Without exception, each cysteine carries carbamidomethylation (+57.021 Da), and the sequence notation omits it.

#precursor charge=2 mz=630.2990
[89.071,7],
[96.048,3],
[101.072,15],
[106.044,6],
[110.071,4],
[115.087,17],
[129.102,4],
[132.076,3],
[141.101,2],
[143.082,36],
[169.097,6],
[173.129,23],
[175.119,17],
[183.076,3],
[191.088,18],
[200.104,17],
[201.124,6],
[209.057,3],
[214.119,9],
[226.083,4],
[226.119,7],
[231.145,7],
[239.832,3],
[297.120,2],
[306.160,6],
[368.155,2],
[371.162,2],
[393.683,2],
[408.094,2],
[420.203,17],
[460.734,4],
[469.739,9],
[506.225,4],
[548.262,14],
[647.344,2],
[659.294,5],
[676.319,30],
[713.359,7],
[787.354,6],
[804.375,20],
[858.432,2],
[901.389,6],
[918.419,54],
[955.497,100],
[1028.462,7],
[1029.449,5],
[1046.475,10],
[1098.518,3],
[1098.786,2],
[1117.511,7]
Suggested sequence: AAAQNQQQNMR
How sure: 0.99
Competing matches: n/a
Precursor error: -0.2 ppm; Intensity explained: 53%; Bond coverage: 9 of 10; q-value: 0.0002; Organism: Streptomyces rimosus; Residues the ladder does not order: none
Peak labels:
ion	m/z
Q immonium	101.072
a2	115.087
b2	143.082
y1	175.119
AQ internal	200.104
b3	214.119
y2	306.160
y3	420.203
y4	548.262
y5-NH3	659.294
y5	676.319
y6-NH3	787.354
y6	804.375
y7-NH3	901.389
y7	918.419
y8-NH3	1029.449
y8	1046.475
y9	1117.511

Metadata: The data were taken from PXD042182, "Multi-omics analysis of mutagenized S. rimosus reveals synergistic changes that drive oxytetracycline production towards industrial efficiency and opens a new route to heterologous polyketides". Sample species: Streptomyces rimosus subsp. rimosus. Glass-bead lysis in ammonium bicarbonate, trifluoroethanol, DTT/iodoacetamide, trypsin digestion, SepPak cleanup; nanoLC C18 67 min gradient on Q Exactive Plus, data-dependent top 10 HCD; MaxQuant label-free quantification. Sample details: material: cells. Enzyme: trypsin. Where isotope peaks gave a fragment's charge, it was converted to its singly charged m/z.